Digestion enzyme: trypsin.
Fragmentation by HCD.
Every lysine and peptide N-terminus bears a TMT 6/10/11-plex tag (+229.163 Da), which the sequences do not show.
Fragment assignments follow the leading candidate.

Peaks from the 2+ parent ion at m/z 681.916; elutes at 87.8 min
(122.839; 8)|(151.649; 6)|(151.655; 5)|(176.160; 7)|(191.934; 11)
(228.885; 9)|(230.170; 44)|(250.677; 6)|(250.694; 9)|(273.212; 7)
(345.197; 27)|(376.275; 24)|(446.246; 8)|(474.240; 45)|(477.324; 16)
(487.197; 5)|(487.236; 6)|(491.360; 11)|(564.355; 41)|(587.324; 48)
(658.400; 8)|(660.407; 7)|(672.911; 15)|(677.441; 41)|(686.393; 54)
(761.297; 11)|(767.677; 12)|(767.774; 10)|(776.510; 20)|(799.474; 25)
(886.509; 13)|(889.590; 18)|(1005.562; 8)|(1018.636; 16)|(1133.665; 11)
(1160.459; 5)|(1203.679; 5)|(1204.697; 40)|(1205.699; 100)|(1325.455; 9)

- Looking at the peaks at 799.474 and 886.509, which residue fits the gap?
  The gap is 87.035, which matches serine (S), residue mass 87.032.

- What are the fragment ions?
    230.170 tag ion
  345.197 b1
  376.275 y1
  446.246 a2
  474.240 b2
  477.324 y2
  564.355 y3
  587.324 b3
  658.400 a4
  660.407 y4-NH3
  672.911 precursor-H2O++
  677.441 y4
  686.393 b4
  776.510 y5
  799.474 b5
  886.509 b6
  889.590 y6
  1018.636 y7

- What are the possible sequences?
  {"DELVISTK": "near certain, 99%"}

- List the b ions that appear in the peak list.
  b1, b2, b3, b4, b5 and b6.

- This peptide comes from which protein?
  Aldo/keto reductase (BWR10_12855, A0AAX0JYX9), residues 94 to 101; the same sequence is also encoded elsewhere (other genes: 3).